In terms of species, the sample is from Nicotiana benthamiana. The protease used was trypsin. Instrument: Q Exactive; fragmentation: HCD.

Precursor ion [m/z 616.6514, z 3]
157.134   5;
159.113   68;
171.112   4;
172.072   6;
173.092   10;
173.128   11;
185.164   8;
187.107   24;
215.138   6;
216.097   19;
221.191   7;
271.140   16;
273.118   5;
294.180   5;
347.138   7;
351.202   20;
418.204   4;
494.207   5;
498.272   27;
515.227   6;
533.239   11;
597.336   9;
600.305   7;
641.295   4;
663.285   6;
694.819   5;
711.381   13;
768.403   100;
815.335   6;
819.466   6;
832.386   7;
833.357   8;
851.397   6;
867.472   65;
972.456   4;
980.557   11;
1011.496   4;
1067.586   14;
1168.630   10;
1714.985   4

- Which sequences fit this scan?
  SVTNMFTSIVGNVFGFK (confidence 99%)

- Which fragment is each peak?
  m/z 768.403: y7
m/z 159.113: a2
m/z 867.472: y8
m/z 498.272: y4
m/z 187.107: b2
m/z 351.202: y3
m/z 216.097: internal TN
m/z 271.140: internal VGN
m/z 1067.586: y10
m/z 711.381: y6
m/z 980.557: y9
m/z 533.239: b5
m/z 1168.630: y11
m/z 597.336: y5
m/z 347.138: internal TNM
m/z 515.227: b5-H2O
m/z 172.072: internal GN
m/z 663.285: b6-NH3
m/z 294.180: y2
m/z 494.207: internal TNMF
m/z 418.204: internal GNVF

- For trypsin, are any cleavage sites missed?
  No, none.

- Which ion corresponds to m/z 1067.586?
  The m/z 1067.586 peak is y10, meaning the last 10 residues (SIVGNVFGFK), charge 1+.